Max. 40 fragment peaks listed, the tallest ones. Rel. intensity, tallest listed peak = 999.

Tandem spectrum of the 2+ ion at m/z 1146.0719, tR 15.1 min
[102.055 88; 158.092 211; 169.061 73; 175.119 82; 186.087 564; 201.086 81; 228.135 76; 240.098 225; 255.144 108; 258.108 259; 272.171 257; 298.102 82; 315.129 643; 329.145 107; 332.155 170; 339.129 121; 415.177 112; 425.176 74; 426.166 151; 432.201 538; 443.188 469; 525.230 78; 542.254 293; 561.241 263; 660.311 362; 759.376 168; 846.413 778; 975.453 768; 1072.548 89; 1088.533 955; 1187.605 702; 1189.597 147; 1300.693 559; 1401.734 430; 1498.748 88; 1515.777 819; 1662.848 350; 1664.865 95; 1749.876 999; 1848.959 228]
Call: NAEQVSFNTIVIESVVEC[+57.0215]PR (99%)
Backbone bonds with an ion: 18 of 19 | Order not shown by the fragments: N1-A2
Assigned peaks: y1 = 175.12 | y2 = 272.17 | y3 = 432.20 | y4 = 561.24 | y5 = 660.31 | y6 = 759.38 | y7 = 846.41 | y8 = 975.45 | y9 = 1088.53 | y10 = 1187.61 | y11 = 1300.69 | y12 = 1401.73 | y13 = 1515.78 | y14 = 1662.85 | y15 = 1749.88 | y16 = 1848.96 | b2 = 186.09 | b3 = 315.13 | b4 = 443.19 | b5 = 542.25 | y2-NH3 = 255.14 | y3-NH3 = 415.18 | y13-NH3 = 1498.75 | b2-NH3 = 169.06 | b3-NH3 = 298.10 | b4-H2O = 425.18 | b5-NH3 = 525.23 | a2 = 158.09 | int. AE = 201.09 | int. QV = 228.14 | int. EQ-H2O = 240.10 | int. EQ = 258.11 | int. AEQ = 329.15 | imm. E = 102.06

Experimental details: Peptides were produced with trypsin as the protease. Measured on Orbitrap Fusion Lumos.